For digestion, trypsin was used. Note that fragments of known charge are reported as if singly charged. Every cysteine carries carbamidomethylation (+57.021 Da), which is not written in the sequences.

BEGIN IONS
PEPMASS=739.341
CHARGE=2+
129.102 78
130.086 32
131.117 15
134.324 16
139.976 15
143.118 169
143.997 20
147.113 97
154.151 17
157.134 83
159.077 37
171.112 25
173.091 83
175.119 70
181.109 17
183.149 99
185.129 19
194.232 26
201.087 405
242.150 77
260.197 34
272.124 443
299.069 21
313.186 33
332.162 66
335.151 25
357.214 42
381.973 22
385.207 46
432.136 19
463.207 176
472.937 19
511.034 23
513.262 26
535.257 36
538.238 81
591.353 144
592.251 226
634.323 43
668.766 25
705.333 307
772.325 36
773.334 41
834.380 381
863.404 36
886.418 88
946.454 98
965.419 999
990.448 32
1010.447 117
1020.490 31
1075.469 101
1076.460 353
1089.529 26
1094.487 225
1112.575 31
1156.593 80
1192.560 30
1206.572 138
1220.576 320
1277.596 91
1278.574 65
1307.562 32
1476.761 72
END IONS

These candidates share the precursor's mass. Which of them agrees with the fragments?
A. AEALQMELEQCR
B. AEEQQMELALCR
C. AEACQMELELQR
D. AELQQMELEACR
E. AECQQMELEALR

A: AEALQMELEQCR. Tally of matched b and y ions: 13 for A, 5 for B, 5 for C, 4 for D and 3 for E.

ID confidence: 0.99
Fragment annotation:
157.13	internal AL-CO
173.09	a2
175.12	y1
185.13	internal AL
201.09	b2
242.15	internal LQ
272.12	b3
313.19	internal ALQ
335.15	y2
357.21	a4
385.21	b4
463.21	y3
513.26	b5
538.24	y8-H2O^2
592.25	y4
705.33	y5
834.38	y6
965.42	y7
1075.47	y8-H2O
1076.46	y8-NH3
1206.57	y9
1277.60	y10